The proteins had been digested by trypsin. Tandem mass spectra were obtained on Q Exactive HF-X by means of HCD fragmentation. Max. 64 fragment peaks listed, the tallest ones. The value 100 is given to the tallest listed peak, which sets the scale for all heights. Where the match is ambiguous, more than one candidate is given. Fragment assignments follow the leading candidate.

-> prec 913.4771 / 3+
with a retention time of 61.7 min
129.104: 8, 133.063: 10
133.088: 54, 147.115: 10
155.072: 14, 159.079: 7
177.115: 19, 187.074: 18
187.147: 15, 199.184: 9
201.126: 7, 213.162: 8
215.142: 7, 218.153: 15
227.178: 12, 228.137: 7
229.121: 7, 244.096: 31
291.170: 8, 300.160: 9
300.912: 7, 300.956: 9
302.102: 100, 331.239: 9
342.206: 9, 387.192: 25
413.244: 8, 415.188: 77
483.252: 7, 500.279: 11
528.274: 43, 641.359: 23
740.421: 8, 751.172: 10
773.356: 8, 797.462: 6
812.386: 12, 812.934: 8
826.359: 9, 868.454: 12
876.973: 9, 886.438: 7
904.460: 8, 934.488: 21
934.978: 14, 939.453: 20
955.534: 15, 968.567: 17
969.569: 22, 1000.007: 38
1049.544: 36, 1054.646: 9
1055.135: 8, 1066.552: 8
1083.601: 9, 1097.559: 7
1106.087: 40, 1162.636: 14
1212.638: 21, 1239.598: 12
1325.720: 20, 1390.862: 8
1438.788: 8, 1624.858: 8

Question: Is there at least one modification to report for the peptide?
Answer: No reportable modification.

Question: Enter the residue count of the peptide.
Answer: 25 residues long.

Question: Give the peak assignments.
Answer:
ion	m/z
y1 +K	147.115
y2 +A	218.153
y3 +L	331.239
y7	797.462
y9 +GT	955.534
y10 +Q	1083.601
y11 +E	1212.638
y12 +I	1325.720
y15++ +GEI	812.934
y16++ +Q	876.973
y17++ +D	934.488
y18++ +M	1000.007
y19++ +V	1049.544
y20++ +L	1106.087
y21++ +I	1162.636
b2 +DA	187.074
b3 +D	302.102
b4 +L	415.188
b5 +I	528.274
b6 +L	641.359
y1-H2O	129.104
y2-NH3	201.126
y16-NH3++	868.454
a2	159.079
a4	387.192
a5	500.279
internal-LI-CO	199.184
internal-LV	213.162
internal-LI	227.178
internal-DL	229.121
internal-DQ	244.096
internal-ADL	300.160
internal-DLI	342.206
internal-ADLI	413.244

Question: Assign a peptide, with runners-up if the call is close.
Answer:
1) DADLILVMDQGEIIEQGTHESLLAK, 0.90

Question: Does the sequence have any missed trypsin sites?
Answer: No missed cleavages.